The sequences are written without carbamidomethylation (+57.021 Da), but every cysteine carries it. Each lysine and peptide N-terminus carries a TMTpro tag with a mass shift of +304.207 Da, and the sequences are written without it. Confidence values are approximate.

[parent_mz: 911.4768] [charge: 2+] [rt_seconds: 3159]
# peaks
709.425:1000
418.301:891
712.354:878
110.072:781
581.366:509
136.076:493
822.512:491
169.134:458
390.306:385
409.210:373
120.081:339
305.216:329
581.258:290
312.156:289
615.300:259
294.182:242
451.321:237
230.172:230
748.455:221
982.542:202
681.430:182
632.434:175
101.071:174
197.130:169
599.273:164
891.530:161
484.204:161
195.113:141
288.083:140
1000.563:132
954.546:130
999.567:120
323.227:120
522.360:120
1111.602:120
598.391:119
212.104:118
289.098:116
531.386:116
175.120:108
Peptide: LYQLCQPPVDGDL
P(correct): 0.99
Error: +4.8 ppm; Bond coverage: 7 of 12; Taxon: Mus musculus; Observed mass: 1820.939 Da
Assignments: 615.300 is y6, 712.354 is y7, 418.301 is b1, 581.366 is b2, 709.425 is b3, 822.512 is b4, 982.542 is b5, 390.306 is a1, 681.430 is a3, 954.546 is a5, 169.134 is int(PV-CO), 195.113 is int(PP), 197.130 is int(PV), 288.083 is int(DGD), 289.098 is int(CQ), 294.182 is int(PPV), 312.156 is int(PVD), 409.210 is int(PPVD), 484.204 is int(PVDGD), 581.258 is int(PPVDGD), 101.071 is immonium Q, 136.076 is immonium Y, 305.216 is tag ion

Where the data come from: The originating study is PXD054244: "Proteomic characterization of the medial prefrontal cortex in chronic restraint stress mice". Sampled organism(s): Mus musculus. The protein sample was treated with trypsin for digestion. Measurements were performed with Orbitrap Fusion Lumos as the instrument.